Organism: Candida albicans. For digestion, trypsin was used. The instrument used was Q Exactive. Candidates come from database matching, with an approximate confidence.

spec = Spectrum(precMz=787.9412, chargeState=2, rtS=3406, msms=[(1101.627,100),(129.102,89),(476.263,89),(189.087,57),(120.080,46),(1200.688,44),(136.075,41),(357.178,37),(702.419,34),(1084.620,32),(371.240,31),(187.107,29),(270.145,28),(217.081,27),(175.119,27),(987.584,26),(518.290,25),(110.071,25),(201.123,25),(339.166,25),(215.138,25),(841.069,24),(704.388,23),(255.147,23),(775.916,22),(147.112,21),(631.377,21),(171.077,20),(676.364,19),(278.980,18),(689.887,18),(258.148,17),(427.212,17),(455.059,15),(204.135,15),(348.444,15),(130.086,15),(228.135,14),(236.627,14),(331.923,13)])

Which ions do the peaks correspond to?
ion	m/z
y11	1101.63
y1-H2O	129.10
b2	189.09
y12	1200.69
b4-H2O	357.18
y7	702.42
y2-NH3	187.11
b3-H2O	270.15
y10	987.58
y5	518.29
int(TV)	201.12
y1	147.11
y6	631.38
b2-H2O	171.08
y2	204.14
y1-NH3	130.09
int(LN)	228.14

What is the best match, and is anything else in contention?
STVSVNTALALNSLGK
Probability correct: 99%

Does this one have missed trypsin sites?
The peptide contains none.

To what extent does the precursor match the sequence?
The m/z calculates to 787.9410, so the error is +0.2 ppm.

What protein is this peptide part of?
Iron-sulfur protein IND1 (CAALFM_C200810CA, Q5AD24), residues 70 to 85.

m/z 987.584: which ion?
You are looking at y10 at m/z 987.584, which corresponds to the last 10 residues (TALALNSLGK), charge 1+.